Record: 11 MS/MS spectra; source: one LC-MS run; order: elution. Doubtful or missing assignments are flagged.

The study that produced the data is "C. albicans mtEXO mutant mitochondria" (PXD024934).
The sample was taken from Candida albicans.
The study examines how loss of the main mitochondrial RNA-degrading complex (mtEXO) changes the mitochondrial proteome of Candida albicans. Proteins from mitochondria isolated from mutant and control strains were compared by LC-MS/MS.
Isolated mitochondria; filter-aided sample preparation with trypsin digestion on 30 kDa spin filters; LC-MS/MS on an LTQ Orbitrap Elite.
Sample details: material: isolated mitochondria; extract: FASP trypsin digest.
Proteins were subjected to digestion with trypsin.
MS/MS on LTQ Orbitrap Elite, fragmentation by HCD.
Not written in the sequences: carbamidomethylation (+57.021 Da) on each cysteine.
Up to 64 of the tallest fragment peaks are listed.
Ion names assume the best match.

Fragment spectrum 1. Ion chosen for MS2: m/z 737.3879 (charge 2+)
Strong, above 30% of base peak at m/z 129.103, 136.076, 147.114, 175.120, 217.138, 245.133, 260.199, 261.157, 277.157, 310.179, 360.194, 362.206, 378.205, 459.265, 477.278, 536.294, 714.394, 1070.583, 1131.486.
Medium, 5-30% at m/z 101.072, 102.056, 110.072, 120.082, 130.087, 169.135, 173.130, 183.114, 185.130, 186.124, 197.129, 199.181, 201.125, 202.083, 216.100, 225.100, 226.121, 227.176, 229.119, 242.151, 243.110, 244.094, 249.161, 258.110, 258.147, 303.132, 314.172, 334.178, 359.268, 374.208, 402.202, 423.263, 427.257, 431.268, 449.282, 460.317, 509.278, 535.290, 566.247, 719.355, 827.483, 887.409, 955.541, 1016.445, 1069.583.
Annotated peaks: y_1 +R 175.120; y_6 714.394; y_7 +L 827.483; y_8 +Q 955.541; b_3 +TSN 303.132; b_4 +V 402.202; a_4 374.208; immonium Q 101.072
Sequence: TSNVN(+0.98)QLPSQNLR picked at isotope +2 0.80; or TSNVNQLPSQNLR picked at isotope +3 0.10
Deamidation and a 13C precursor both add about 1 Da.
Neutral mass: 1472.761 Da (M+2 peak)

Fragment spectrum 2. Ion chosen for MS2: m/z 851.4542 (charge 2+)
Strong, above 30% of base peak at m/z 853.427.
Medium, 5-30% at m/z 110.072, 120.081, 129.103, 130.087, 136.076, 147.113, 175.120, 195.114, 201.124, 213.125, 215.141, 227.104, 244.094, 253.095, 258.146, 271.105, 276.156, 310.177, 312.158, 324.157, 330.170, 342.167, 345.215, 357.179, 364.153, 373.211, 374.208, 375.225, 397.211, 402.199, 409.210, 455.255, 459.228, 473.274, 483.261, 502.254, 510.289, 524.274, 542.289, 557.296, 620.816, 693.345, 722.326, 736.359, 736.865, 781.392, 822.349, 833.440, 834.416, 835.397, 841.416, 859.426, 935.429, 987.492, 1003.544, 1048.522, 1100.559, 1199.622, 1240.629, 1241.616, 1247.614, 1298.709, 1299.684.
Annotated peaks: y_1 +K 147.113; y_2 +E 276.156; y_4 +PE 502.254; y_7 +DNK 859.426; y_8 +Q 987.492; y_9 +L 1100.559; y_10 +V 1199.622; y_11 +V 1298.709; b_5 402.199; y_1-18 129.103; y_1-17 130.087; y_2-18 258.146; y_7-18 841.416; b_4-18 271.105; b_6-18 483.261; a_5 374.208; internal LQD 357.179
Sequence: GSSGIVVLQDNKPEEK picked at isotope +2 0.99
Elemental formula: C72H122N20O27
Neutral mass: 1700.894 Da (M+2 peak)
Order not shown by the fragments: G1-I5, D10-K12, P13-E14

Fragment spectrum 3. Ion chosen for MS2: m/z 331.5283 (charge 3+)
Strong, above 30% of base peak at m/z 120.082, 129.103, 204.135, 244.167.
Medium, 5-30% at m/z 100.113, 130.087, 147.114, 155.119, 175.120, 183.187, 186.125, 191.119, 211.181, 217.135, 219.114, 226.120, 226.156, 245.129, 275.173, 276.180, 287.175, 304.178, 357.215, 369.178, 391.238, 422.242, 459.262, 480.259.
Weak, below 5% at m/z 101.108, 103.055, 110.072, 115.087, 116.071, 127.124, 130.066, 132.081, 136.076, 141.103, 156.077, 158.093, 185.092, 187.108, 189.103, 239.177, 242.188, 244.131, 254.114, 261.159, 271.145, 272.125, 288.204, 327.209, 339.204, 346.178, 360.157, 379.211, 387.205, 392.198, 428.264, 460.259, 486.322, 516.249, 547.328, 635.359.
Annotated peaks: y_1 +K 147.114; y_2 +P 244.167; y_3 +F 391.238; y_5 +PF 635.359; b_2 +IK 242.188; b_3 +D 357.215; y_1-18 129.103; y_1-17 130.087; y_2-18 226.156; b_3-18 339.204; internal DPF 360.157; internal PFF 392.198; immonium K 101.108; immonium F 120.082
Sequence: IKDPFFPK picked at isotope +1 0.98
Elemental formula: C50H74N10O11
Neutral mass: 991.563 Da (M+1 peak)
Order not shown by the fragments: I1-K2, P4-F5

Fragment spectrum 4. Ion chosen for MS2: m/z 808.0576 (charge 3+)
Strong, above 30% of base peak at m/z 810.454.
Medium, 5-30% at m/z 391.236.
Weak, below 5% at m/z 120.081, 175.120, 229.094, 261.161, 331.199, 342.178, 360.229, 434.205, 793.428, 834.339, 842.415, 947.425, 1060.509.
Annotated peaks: b_7 834.339; b_8 +I 947.425; b_9 +I 1060.509; immonium F 120.081
Sequence: NDREFN(+0.98)GIIAQTTNDNITEAGK 0.45; or N(+0.98)DREFNGIIAQTTNDNITEAGK 0.10
Localization is not certain.
Neutral mass: 2421.151 Da

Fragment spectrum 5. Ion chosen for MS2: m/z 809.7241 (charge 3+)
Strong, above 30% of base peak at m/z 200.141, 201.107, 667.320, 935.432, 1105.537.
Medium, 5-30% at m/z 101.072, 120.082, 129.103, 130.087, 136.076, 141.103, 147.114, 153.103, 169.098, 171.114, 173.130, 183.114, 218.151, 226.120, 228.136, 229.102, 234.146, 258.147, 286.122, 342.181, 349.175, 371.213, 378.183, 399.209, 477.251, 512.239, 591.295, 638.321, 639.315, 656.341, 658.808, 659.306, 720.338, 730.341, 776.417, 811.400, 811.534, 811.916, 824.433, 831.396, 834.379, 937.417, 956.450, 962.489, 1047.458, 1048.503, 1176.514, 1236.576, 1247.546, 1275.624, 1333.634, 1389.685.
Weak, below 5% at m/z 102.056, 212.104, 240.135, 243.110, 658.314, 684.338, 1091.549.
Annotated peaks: y_1 +K 147.114; y_2 +S 234.146; y_3 +D 349.175; y_4 +Y 512.239; y_5 +F 659.306; y_6 +A 730.341; y_7 +T 831.396; y_9 +DT 1047.458; y_10 +E 1176.514; y_11 +A 1247.546; b_6 656.341; b_8 +PA 824.433; y_1-18 129.103; y_1-17 130.087; b_2-18 226.120; b_6-18 638.321; b_6-17 639.315; immonium Q 101.072; immonium E 102.056; immonium F 120.082; immonium Y 136.076
Sequence: DKINANPAIQNAEDTTAFYDSK picked at isotope +1 0.90; or DKINANPAIQN(+0.98)AEDTTAFYDSK 0.05
Deamidation and a 13C precursor both add about 1 Da.
Elemental formula: C104H160N28O39
Neutral mass: 2426.150 Da (M+1 peak)
Order not shown by the fragments: D1-N6, P7-A8, I9-N11, D14-T15

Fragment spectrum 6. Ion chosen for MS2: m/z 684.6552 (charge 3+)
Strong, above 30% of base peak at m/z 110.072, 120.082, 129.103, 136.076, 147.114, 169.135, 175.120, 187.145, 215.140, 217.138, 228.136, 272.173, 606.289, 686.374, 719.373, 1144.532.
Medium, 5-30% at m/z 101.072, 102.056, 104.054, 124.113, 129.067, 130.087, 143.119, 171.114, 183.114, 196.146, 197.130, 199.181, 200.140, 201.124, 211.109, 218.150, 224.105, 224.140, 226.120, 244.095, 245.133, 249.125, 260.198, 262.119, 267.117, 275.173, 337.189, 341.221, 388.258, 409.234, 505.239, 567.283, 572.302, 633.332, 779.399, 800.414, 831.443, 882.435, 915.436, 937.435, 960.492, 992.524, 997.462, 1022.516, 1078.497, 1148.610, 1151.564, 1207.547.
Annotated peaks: y_1 +R 175.120; y_2 +P 272.173; y_3 +H 409.234; y_4 +Y 572.302; y_6 +DL 800.414; y_7 +D 915.436; y_8 +Y 1078.497; y_9 +E 1207.547; b_2 +LM 245.133; a_2 217.138; internal GGL 228.136; immonium Q 101.072; immonium E 102.056; immonium M 104.054; immonium H 110.072; immonium Y 136.076
Sequence: LMGGLNEQEYDDLYHPR picked at isotope +2 0.98
Elemental formula: C89H132N24O30S
Neutral mass: 2050.944 Da (M+2 peak)
Order not shown by the fragments: L1-M2, G3-Q8, D12-L13

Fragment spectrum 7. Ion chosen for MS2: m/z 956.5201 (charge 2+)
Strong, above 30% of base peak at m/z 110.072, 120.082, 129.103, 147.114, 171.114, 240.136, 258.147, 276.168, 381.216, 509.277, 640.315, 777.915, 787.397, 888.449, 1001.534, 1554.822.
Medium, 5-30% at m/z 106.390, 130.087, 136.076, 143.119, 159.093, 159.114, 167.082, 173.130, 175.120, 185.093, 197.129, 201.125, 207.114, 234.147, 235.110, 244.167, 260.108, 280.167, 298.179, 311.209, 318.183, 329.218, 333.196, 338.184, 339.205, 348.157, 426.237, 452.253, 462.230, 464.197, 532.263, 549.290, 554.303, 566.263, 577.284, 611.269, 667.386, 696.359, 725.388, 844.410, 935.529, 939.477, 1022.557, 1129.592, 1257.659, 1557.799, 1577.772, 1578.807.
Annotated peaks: y_1 +R 175.120; y_2 +T 276.168; y_4 +AD 462.230; y_7 +PVE 787.397; y_8 +T 888.449; y_9 +I 1001.534; y_10 +Q 1129.592; y_11 +Q 1257.659; y_14 +PSL 1554.822; y_14^2 777.915; b_2 +VA 171.114; b_3 +S 258.147; b_3-18 240.136; b_4-18 339.205; a_2 143.119; internal PSL-18 280.167; internal PSL 298.179; internal PSLQ 426.237; internal PSLQQI 667.386
Sequence: VASVPSLQQITPVEADTR picked at isotope +1 0.99
Elemental formula: C82H139N23O29
Neutral mass: 1911.026 Da (M+1 peak)
Order not shown by the fragments: V1-A2, P5-L7, P12-E14, A15-D16

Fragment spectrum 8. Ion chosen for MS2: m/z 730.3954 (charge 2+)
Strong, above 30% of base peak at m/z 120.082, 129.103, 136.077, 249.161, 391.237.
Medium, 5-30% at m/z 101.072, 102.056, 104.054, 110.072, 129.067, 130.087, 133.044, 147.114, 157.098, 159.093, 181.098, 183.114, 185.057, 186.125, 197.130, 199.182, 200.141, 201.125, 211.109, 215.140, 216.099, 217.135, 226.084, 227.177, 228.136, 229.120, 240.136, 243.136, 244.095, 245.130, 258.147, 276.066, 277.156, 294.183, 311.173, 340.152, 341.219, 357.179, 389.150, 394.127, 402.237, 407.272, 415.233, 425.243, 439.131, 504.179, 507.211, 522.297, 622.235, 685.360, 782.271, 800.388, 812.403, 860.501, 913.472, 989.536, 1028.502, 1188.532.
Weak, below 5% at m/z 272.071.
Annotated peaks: y_1 +K 147.114; y_2 +F 294.183; y_3 +P 391.237; y_7 860.501; y_8 +E 989.536; b_2 +IN 228.136; b_3 +E 357.179; y_1-18 129.103; y_1-17 130.087; y_2-17 277.156; b_2-17 211.109; b_3-17 340.152; a_2 200.141; internal INL 341.219; immonium E 102.056; immonium F 120.082
Sequence: INEIEEINLPFK picked at isotope +1 0.90
Elemental formula: C67H107N15O21
Neutral mass: 1458.776 Da (M+1 peak)
Order not shown by the fragments: I1-N2, E6-L9

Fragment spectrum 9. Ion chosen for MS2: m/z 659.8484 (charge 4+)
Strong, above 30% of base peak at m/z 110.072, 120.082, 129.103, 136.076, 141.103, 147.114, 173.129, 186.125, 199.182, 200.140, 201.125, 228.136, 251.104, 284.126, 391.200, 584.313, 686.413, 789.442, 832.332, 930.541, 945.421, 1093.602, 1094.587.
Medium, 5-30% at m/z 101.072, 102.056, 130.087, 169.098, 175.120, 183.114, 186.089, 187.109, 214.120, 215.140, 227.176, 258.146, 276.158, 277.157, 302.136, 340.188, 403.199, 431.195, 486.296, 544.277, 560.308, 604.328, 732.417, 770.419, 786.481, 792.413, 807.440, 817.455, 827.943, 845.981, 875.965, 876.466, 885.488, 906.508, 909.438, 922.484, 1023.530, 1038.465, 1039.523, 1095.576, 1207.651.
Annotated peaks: y_1 +K 147.114; y_2 +E 276.158; y_5 +ANV 560.308; y_7 +LL 786.481; y_13^2 732.417; y_14^2 +N 789.442; y_15^2 +I 845.981; b_7 832.332; b_8 +I 945.421; y_1-18 129.103; y_1-17 130.087; y_2-18 258.146; immonium Q 101.072; immonium E 102.056; immonium H 110.072
Sequence: TKEDQDDIINAQIDHILLANVEK picked at isotope +1 0.90
Elemental formula: C113H187N31O41
Neutral mass: 2635.364 Da (M+1 peak)
Order not shown by the fragments: T1-D7, A11-I16, A19-V21

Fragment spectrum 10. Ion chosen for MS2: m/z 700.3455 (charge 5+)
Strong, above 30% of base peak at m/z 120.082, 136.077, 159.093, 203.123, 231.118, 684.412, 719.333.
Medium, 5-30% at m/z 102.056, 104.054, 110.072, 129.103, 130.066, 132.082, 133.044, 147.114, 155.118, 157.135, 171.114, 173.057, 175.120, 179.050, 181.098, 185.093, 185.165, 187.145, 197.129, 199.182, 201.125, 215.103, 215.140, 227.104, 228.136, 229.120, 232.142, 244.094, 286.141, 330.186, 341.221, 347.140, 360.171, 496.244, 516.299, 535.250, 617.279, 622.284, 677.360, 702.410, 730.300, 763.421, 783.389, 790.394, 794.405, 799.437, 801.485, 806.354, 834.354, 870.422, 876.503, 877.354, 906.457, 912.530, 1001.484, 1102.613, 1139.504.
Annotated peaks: y_1 +R 175.120; y_2 +G 232.142; y_5 +TSD 535.250; y_6 +S 622.284; y_7 +P 719.333; y_7^2 360.171; y_8 +D 834.354; y_15^2 790.394; b_2 +MV 231.118; b_3 +V 330.186; a_2 203.123; internal PST 286.141; immonium E 102.056; immonium M 104.054; immonium H 110.072; immonium C(cam) 133.044; immonium Y 136.077
Sequence: MVVPSSGVHVVLPEYYCPTTYGLLDPSTSDGR picked at isotope +1 0.90
Elemental formula: C155H238N38O50S2
Neutral mass: 3496.691 Da (M+1 peak)
Order not shown by the fragments: M1-V2, P4-C17, P18-L24, T28-D30

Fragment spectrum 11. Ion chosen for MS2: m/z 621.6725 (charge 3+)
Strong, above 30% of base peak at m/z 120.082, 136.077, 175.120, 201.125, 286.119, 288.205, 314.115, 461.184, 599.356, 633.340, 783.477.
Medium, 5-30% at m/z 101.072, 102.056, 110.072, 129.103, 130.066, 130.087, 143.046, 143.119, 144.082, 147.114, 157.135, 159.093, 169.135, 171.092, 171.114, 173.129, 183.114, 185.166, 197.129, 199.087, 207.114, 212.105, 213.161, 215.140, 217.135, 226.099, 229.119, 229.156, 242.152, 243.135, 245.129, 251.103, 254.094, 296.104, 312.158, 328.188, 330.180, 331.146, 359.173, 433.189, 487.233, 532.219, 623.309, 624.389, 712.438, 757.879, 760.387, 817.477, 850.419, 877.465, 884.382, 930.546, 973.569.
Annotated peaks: y_1 +K 147.114; y_5 633.340; y_7 +PF 877.465; b_2 +LV 213.161; b_3 +D 328.188; y_1-18 129.103; y_1-17 130.087; a_2 185.166; immonium Q 101.072; immonium F 120.082
Sequence: LVDLTCGILPFPNFQK picked at isotope +1 0.65
Neutral mass: 1861.996 Da (M+1 peak)